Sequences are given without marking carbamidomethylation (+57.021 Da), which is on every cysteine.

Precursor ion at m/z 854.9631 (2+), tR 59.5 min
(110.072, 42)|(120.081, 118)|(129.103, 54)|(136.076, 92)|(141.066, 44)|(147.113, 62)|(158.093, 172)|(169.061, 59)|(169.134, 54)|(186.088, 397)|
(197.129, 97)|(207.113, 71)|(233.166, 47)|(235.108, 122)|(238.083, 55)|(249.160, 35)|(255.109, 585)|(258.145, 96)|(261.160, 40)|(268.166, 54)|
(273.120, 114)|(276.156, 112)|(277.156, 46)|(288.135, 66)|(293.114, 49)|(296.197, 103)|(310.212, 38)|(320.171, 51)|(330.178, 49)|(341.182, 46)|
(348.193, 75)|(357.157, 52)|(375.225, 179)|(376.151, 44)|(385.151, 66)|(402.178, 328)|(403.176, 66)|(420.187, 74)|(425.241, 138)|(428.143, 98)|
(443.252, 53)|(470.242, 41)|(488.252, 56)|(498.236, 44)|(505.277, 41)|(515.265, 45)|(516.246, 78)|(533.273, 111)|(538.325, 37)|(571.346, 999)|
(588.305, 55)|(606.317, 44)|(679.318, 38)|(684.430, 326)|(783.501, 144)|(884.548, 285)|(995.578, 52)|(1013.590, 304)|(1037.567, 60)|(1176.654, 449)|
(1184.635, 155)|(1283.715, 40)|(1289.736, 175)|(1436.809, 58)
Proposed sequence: NASFLYETVLPVVEK - 99%
Molecular formula: C80H125N17O24
Monoisotopic mass: 1707.9083 Da
Error: +1.9 ppm
Backbone bonds with an ion: 12 of 14
Organism: Homo sapiens
Measured neutral mass: 1707.912 Da
Assigned peaks:
- y5, 571.35
- b3-H2O, 255.11
- y10, 1176.65
- b2, 186.09
- b4-H2O, 402.18
- y6, 684.43
- y9, 1013.59
- y8, 884.55
- y3, 375.23
- y11, 1289.74
- a2, 158.09
- y7, 783.50
- int. PVVE, 425.24
- int. SF, 235.11
- immonium F, 120.08
- b3, 273.12
- y2, 276.16
- b5, 533.27
- int. PVV, 296.20
- int. PV, 197.13
- y2-H2O, 258.15
- immonium Y, 136.08
- b5-NH3, 516.25
- int. SFL, 348.19
- b4, 420.19
- int. SF-CO, 207.11
- y1, 147.11
- b2-NH3, 169.06
- y12, 1436.81
- y1-H2O, 129.10
- int. PV-CO, 169.13
- int. ETVL, 443.25
- y9-H2O, 995.58
- int. YE, 293.11
- int. FL-CO, 233.17
- int. LY, 277.16
- b5-H2O, 515.27
- a5, 505.28
- int. FL, 261.16
- int. VLP, 310.21
- int. LY-CO, 249.16

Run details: Sample source (organism): Homo sapiens. Precursor fragmentation: HCD.